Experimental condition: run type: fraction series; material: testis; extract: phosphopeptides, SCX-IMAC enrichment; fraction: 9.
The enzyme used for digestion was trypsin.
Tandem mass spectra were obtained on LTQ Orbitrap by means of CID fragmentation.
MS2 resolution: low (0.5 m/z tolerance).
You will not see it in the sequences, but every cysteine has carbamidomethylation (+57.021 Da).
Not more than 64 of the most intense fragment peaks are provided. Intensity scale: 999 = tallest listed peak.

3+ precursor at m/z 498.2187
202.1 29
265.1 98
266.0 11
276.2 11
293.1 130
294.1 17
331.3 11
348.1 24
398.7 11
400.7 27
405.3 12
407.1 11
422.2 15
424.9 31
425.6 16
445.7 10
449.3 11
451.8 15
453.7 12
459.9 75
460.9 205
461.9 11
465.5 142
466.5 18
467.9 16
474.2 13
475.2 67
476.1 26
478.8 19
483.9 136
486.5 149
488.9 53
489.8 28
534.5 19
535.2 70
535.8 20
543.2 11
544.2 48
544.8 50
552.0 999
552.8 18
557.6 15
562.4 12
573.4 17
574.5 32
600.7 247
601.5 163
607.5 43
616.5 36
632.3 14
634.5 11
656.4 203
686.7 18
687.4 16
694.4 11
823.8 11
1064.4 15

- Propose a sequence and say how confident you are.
  YEIS(ph)PEAYERR
Confidence: very strong, 99%
Next best: -

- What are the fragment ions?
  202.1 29 ?
265.1 98 a2
266.0 11 ?
276.2 11 ?
293.1 130 b2
294.1 17 ?
331.3 11 ?
348.1 24 y5^2
398.7 11 ?
400.7 27 ?
405.3 12 ?
407.1 11 ?
422.2 15 ?
424.9 31 ?
425.6 16 ?
445.7 10 ?
449.3 11 ?
451.8 15 ?
453.7 12 ?
459.9 75 ?
460.9 205 y7^2
461.9 11 ?
465.5 142 p-H3PO4^3
466.5 18 ?
467.9 16 ?
474.2 13 ?
475.2 67 b4-H3PO4
476.1 26 b4-H3PO4 M+1
478.8 19 ?
483.9 136 ?
486.5 149 ?
488.9 53 ?
489.8 28 ?
534.5 19 ?
535.2 70 y8-H2O^2
535.8 20 ?
543.2 11 ?
544.2 48 y8^2
544.8 50 ?
552.0 999 y9-H3PO4^2
552.8 18 ?
557.6 15 ?
562.4 12 ?
573.4 17 ?
574.5 32 ?
600.7 247 y9^2
601.5 163 ?
607.5 43 ?
616.5 36 y10-H3PO4^2
632.3 14 ?
634.5 11 ?
656.4 203 y10-H2O^2
686.7 18 ?
687.4 16 ?
694.4 11 ?
823.8 11 ?
1064.4 15 ?

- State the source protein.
  Tubulin-folding cofactor B (Tbcb, Q9D1E6), residues 107 to 117.

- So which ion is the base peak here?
  You are looking at y9-H3PO4^2 at m/z 552.0, which corresponds to the last 9 residues (ISPEAYERR), charge 2+ after loss of phosphoric acid.